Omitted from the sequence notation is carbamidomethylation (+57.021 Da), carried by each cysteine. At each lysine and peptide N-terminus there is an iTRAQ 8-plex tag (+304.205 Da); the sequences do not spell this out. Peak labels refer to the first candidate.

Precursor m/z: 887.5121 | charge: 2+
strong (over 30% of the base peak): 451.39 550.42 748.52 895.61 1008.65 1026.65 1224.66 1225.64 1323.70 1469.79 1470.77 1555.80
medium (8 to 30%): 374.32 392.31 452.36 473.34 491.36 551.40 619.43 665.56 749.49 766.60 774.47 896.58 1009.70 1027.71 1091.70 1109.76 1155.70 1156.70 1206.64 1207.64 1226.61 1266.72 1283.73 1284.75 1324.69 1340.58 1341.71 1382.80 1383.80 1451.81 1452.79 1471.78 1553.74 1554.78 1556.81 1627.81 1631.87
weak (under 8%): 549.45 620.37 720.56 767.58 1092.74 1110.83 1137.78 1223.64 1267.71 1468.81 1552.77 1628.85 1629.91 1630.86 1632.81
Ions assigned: {"b1": 392.31, "y1": 451.39, "y1 iso1": 452.36, "b2-H2O": 473.34, "b2": 491.36, "y2": 550.42, "y2 iso1": 551.40, "b3": 619.43, "b3 iso1": 620.37, "y3": 665.56, "a4": 720.56, "b4": 748.52, "y4": 766.60, "y4 iso1": 767.58, "b5": 895.61, "b5 iso1": 896.58, "b6": 1008.65, "b6 iso1": 1009.70, "y6": 1026.65, "y6 iso1": 1027.71, "b7-H2O": 1091.70, "b7": 1109.76, "b7 iso1": 1110.83, "y7-H2O": 1137.78, "y7": 1155.70, "y7 iso1": 1156.70, "b8-H2O": 1206.64, "b8": 1224.66, "b8 iso1": 1225.64, "y8-NH3": 1266.72, "y8-NH3 iso1": 1267.71, "y8": 1283.73, "y8 iso1": 1284.75, "b9": 1323.70, "b9 iso1": 1324.69, "y9": 1382.80, "y9 iso1": 1383.80}
Candidate sequences:
#1 SVQEFLTDVK (99%)
Mods: only the fixed ones
Chemical formula: C66[13C]14H132N18[15N]2O24
Theoretical neutral mass: 1773.0134 Da
Precursor error: -2.1 ppm
Matched intensity: 66%
Bonds covered: 9 of 9
Source protein: Tyrosine-protein kinase BAZ1B (Baz1b, A6J0E2)

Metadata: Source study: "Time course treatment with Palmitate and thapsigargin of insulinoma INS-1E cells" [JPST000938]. Derived from Rattus rattus. Digestion protease: trypsin. These are CID spectra acquired on LTQ Orbitrap Velos. Fragments were measured at unit resolution, so match them within 0.5 m/z.